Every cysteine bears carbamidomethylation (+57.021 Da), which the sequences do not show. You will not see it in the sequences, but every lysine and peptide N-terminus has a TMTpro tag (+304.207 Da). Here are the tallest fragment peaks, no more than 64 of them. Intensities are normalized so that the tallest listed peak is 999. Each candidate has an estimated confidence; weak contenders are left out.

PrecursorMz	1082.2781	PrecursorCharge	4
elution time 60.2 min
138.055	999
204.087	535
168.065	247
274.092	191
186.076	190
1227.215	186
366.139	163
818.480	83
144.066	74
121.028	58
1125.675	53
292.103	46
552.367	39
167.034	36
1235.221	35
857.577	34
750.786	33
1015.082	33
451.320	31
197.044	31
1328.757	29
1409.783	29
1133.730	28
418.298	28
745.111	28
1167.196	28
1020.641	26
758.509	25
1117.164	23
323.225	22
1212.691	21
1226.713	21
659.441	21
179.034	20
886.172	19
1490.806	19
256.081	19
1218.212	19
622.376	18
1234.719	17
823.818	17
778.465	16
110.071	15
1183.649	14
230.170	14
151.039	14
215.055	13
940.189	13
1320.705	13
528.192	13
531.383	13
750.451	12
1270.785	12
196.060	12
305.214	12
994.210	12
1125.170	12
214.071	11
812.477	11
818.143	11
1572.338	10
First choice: LLQVVYLHSNN[Glycan:HexNAc4Hex6NeuAc1]ITK [90%]
PTMs: an N-glycan of composition HexNAc4Hex6NeuAc1 on N11
Theoretical neutral mass: 4325.0691 Da
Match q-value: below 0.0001
Neutral mass: 4325.083 Da
Order taken from the database: S9-I12
Annotation: 110.07 is imm H | 138.06 is ox HexNAc fragment | 144.07 is ox HexNAc fragment | 168.07 is ox HexNAc-2H2O | 186.08 is ox HexNAc-H2O | 204.09 is ox HexNAc | 274.09 is ox NeuAc-H2O | 292.10 is ox NeuAc | 305.21 is intact tag | 366.14 is ox HexHexNAc | 418.30 is b1 | 451.32 is y1 | 528.19 is ox Hex2HexNAc | 531.38 is b2 | 552.37 is y2 | 659.44 is b3 | 750.79 is Y0³⁺ | 758.51 is b4 | 818.48 is Y1³⁺ | 857.58 is b5 | 886.17 is Y2³⁺ | 940.19 is Y3³⁺ | 994.21 is Y4³⁺ | 1020.64 is b6 | 1125.68 is Y0²⁺ | 1133.73 is b7 | 1212.69 is y8-H2O | 1227.22 is Y1²⁺ | 1270.79 is b8 | 1328.76 is Y2²⁺ | 1409.78 is Y3²⁺ | 1490.81 is Y4²⁺

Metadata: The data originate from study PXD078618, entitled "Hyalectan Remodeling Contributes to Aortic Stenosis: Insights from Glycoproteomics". Sampled organism(s): Homo sapiens. Sample conditions: material: aortic valve leaflet; extract: guanidine HCl extract, glycopeptide enriched (HILIC-Z); multiplexed groups: control valve, noncalcified and calcified regions of diseased valve, pooled reference. The proteins had been digested by trypsin. Acquisition details: instrument Orbitrap Ascend, fragmentation HCD.